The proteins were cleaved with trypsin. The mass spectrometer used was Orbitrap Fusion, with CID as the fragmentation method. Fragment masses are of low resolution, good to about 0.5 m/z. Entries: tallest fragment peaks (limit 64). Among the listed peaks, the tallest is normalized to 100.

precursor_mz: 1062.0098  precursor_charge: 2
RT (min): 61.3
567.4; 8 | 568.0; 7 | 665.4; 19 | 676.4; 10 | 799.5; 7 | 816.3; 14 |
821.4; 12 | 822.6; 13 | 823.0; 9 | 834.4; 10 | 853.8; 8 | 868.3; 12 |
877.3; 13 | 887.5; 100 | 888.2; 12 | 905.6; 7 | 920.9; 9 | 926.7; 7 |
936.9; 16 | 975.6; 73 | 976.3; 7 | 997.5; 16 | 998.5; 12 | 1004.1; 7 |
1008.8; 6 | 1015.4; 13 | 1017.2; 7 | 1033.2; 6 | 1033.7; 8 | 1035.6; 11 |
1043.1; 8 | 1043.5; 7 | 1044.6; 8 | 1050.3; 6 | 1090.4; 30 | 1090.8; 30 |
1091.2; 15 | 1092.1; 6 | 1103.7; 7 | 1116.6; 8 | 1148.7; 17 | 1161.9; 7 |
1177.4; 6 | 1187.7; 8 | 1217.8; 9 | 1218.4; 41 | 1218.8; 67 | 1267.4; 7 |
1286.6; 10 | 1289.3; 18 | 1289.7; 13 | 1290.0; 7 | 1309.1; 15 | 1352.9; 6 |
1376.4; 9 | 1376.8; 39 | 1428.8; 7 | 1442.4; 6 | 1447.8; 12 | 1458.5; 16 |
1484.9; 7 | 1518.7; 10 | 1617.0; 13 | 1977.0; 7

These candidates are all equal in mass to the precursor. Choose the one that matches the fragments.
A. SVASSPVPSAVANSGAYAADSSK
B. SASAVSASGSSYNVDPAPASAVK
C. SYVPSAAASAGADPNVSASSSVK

Result: C, SYVPSAAASAGADPNVSASSSVK. A count of matched b and y ions gives 2 for A, 1 for B and 19 for C.

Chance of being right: 0.99
Peak annotations:
665.4 y7
676.4 b7
816.3 b9-H2O
834.4 b9
887.5 b10-H2O or y20²⁺
905.6 b10
975.6 y10
1015.4 b12-H2O
1033.7 b12
1090.8 y11
1148.7 b13
1161.9 y12
1217.8 a14
1218.8 y13
1289.7 y14
1376.8 y15
1447.8 y16
1518.7 y17
1617.0 b18
1977.0 b22